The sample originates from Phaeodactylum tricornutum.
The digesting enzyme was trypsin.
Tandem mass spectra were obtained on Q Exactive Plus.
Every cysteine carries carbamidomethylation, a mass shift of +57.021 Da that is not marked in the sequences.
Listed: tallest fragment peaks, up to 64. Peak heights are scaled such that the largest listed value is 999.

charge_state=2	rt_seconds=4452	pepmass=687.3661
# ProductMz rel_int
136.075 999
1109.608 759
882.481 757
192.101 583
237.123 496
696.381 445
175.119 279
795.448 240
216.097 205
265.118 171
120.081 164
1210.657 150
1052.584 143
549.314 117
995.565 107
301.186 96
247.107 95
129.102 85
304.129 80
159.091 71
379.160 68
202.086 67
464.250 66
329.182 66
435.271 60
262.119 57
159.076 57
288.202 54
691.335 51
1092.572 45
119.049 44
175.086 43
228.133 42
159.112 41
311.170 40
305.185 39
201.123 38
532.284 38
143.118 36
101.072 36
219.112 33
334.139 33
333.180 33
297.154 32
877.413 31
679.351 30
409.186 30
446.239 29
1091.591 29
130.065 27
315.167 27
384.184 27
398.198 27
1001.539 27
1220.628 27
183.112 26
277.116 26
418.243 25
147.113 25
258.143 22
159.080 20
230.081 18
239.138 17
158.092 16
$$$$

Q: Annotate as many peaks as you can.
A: 175.119 = y1, 288.202 = y2, 435.271 = y3, 549.314 = y4, 696.381 = y5, 795.448 = y6, 882.481 = y7, 995.565 = y8, 1052.584 = y9, 1109.608 = y10, 1210.657 = y11, 265.118 = b2, 379.160 = b4, 158.092 = y1-17, 418.243 = y3-17, 532.284 = y4-17, 679.351 = y5-17, 1091.591 = y10-18, 1092.572 = y10-17, 247.107 = b2-18, 304.129 = b3-18, 237.123 = a2, 159.076 = int. TG, 183.112 = int. LS-18, 201.123 = int. LS, 216.097 = int. TGG, 228.133 = int. GGL, 258.143 = int. GLS, 262.119 = int. FN, 315.167 = int. GGLS, 329.182 = int. TGGL, 409.186 = int. FNF, 120.081 = immonium F, 136.075 = immonium Y

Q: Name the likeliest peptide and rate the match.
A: YTGGLSVFNFLR
Conf.: confident

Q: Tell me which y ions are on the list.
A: y1, y2, y3, y4, y5, y6, y7, y8, y9, y10 and y11.

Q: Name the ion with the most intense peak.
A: Peak m/z 136.075 -> immonium Y: the immonium ion of tyrosine.

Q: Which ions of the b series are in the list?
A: b2 and b4.

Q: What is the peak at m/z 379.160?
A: m/z 379.160 is identified as b4, representing the first 4 residues (YTGG), charge 1+.